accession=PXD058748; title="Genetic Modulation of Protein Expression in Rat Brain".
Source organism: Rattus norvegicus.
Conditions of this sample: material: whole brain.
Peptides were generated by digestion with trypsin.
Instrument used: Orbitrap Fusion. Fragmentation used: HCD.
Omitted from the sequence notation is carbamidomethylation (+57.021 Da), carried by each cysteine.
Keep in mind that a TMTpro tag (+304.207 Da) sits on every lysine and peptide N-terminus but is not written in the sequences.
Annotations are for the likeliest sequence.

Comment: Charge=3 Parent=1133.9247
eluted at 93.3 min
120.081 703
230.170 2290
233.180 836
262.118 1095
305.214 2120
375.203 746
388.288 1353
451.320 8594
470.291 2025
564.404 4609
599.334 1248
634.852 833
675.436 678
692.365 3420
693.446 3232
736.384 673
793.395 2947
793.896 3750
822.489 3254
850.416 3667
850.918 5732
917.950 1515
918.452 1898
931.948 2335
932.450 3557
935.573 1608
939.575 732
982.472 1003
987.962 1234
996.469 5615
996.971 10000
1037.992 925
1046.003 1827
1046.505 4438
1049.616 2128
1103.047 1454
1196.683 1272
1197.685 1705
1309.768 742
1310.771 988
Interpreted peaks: 451.320 y1 +K, 564.404 y2 +L, 693.446 y3 +E, 822.489 y4 +E, 935.573 y5 +L, 1049.616 y6 +N, 1196.683 y7 +F, 1309.768 y8 +L, 939.575 b3 +SKD, 470.291 b3++, 599.334 b5++ +EE, 634.852 b6++ +A, 692.365 b7++ +D, 793.395 b9++ +SD, 850.416 b10++ +N, 931.948 b11++ +Y, 996.469 b12++ +E, 1046.003 b13++ +V, 675.436 y3-H2O, 987.962 b12-NH3++, 262.118 internal-FN, 375.203 internal-LFN, 120.081 immonium F, 305.214 tag ion, 793.896 b9++ isotope, 850.918 b10++ isotope, 932.450 b11++ isotope, 996.971 b12++ isotope, 1046.505 b13++ isotope, 1197.685 y7 isotope, 1310.771 y8 isotope
Interpretation: SKDEEADSDNYEVLFNLEELK
Certainty: confident
Explained intensity: 88% | Bonds covered: 16 of 20 | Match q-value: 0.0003 | Taxon: Rattus norvegicus | Neutral mass: 3398.752 Da | Order not fixed by the main ion series: S1-D3, S8-D9